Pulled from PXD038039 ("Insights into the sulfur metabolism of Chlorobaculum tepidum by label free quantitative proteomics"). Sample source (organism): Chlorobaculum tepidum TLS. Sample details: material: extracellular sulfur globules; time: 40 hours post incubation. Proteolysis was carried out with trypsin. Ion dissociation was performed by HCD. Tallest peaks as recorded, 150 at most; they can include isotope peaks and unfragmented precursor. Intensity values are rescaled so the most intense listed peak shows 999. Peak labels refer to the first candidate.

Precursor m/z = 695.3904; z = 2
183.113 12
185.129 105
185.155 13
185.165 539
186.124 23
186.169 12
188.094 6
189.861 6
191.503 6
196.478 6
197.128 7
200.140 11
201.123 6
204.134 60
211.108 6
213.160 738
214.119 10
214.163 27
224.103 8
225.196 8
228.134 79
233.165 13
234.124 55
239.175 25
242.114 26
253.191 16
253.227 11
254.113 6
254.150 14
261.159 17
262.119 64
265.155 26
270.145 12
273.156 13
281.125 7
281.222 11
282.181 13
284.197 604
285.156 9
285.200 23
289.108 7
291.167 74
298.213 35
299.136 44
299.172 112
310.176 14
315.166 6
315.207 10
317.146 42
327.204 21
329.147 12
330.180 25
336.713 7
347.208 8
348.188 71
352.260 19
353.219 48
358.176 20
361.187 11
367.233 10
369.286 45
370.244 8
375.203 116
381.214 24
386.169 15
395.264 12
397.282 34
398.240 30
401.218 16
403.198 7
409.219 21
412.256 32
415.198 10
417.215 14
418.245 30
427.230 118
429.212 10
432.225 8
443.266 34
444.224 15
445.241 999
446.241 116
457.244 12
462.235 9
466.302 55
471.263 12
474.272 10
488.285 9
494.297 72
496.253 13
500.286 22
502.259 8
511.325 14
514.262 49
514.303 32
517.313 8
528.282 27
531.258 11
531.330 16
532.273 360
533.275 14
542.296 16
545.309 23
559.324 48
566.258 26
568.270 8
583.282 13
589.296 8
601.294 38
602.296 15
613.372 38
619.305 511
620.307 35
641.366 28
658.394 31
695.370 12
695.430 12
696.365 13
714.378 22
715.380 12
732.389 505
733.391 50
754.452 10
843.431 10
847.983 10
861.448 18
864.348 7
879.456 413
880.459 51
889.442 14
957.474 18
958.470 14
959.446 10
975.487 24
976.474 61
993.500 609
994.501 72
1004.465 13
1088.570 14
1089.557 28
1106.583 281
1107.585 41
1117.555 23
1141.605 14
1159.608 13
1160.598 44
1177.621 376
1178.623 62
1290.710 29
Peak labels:
  204.134 y2
  291.167 y3
  348.188 y4
  445.241 y5
  532.273 y6
  619.305 y7
  732.389 y8
  879.456 y9
  993.500 y10
  1106.583 y11
  1177.621 y12
  1290.710 y13
  213.160 b2
  284.197 b3
  397.282 b4
  511.325 b5
  658.394 b6
  186.124 y2-H2O
  273.156 y3-H2O
  330.180 y4-H2O
  427.230 y5-H2O
  514.262 y6-H2O
  601.294 y7-H2O
  714.378 y8-H2O
  861.448 y9-H2O
  975.487 y10-H2O
  976.474 y10-NH3
  1088.570 y11-H2O
  1089.557 y11-NH3
  1159.608 y12-H2O
  1160.598 y12-NH3
  494.297 b5-NH3
  641.366 b6-NH3
  754.452 b7-NH3
  185.165 a2
  369.286 a4
  183.113 int. LS-H2O
  185.129 int. LA
  200.140 int. LN-CO
  201.123 int. LS
  224.103 int. SPG-H2O
  228.134 int. LN
  233.165 int. FL-CO
  234.124 int. NF-CO
  242.114 int. SPG
  261.159 int. FL
  262.119 int. NF
  298.213 int. LAL
  299.136 int. PGSG
  299.172 int. ALN
  329.147 int. SSPG
  375.203 int. LNF
  412.256 int. LALN
  446.241 int. ALNF
  462.235 int. NFLS
  488.285 int. LNFL
  186.169 a2 isotope
  214.163 b2 isotope
  285.200 b3 isotope
  533.275 y6 isotope
  602.296 y7-H2O isotope
  620.307 y7 isotope
  715.380 y8-H2O isotope
  733.391 y8 isotope
  880.459 y9 isotope
  994.501 y10 isotope
  1107.585 y11 isotope
  1178.623 y12 isotope
Rank 1: VLALNFLSSPGSGK
Posterior probability: 99%
Not ruled out: none
Chemical formula: C63H104N16O19
Error: -0.1 ppm
Intensity explained: 87%
Bond coverage: 12 of 13
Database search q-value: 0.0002
Protein match: Hydrogenase accessory protein HypB (hypB, Q8KBI9)
Organism: Chlorobaculum tepidum
Neutral mass: 1388.766 Da